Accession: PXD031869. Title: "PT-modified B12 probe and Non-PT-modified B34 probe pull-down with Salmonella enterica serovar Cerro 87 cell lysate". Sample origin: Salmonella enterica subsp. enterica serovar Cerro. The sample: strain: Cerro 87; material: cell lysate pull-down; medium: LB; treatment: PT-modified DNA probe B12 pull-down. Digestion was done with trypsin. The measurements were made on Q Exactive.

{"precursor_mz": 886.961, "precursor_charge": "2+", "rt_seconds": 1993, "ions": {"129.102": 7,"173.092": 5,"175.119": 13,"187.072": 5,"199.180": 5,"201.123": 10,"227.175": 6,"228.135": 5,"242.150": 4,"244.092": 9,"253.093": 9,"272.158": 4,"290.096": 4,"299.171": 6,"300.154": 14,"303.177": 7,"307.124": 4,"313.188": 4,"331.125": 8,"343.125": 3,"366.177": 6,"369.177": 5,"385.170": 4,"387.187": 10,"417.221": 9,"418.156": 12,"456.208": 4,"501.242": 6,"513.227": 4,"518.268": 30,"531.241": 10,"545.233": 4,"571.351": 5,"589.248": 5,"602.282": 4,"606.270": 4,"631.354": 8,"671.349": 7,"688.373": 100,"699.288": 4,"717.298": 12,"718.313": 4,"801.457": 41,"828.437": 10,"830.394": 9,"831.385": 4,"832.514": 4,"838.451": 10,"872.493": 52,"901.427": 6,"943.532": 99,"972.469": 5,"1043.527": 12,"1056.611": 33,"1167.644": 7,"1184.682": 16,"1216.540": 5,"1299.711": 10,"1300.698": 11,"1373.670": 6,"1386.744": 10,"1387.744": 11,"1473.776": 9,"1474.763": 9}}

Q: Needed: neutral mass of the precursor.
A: In daltons, 1771.907, from (m/z − 1.00728) × 2.

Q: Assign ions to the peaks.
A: 175.119: y1 +R, 303.177: y2 +Q, 417.221: y3 +N, 518.268: y4 +T, 631.354: y5 +I, 688.373: y6 +G, 801.457: y7 +I, 872.493: y8 +A, 943.532: y9 +A, 1056.611: y10 +I, 1184.682: y11 +Q, 1299.711: y12 +D, 1386.744: y13 +S, 1473.776: y14 +S, 187.072: b2 +AD, 300.154: b3 +I, 387.187: b4 +S, 589.248: b6 +SD, 717.298: b7 +Q, 830.394: b8 +I, 901.427: b9 +A, 972.469: b10 +A, 501.242: y4-NH3, 671.349: y6-NH3, 1167.644: y11-NH3, 369.177: b4-H2O, 456.208: b5-H2O, 699.288: b7-H2O, 272.158: a3, 201.123: internal IS, 242.150: internal QI, 244.092: internal DQ, 313.188: internal QIA, 331.125: internal SDQ, 418.156: internal SSDQ, 1387.744: y13 iso1

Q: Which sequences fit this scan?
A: ADISSDQIAAIGITNQR (confidence 99%)

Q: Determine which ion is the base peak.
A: Peak at m/z 688.373, assigned y6: the last 6 residues (GITNQR), charge 1+.

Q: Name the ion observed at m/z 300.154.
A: The ion b3 gives the peak at m/z 300.154; it corresponds to the first 3 residues (ADI), charge 1+.

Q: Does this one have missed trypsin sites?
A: No missed sites.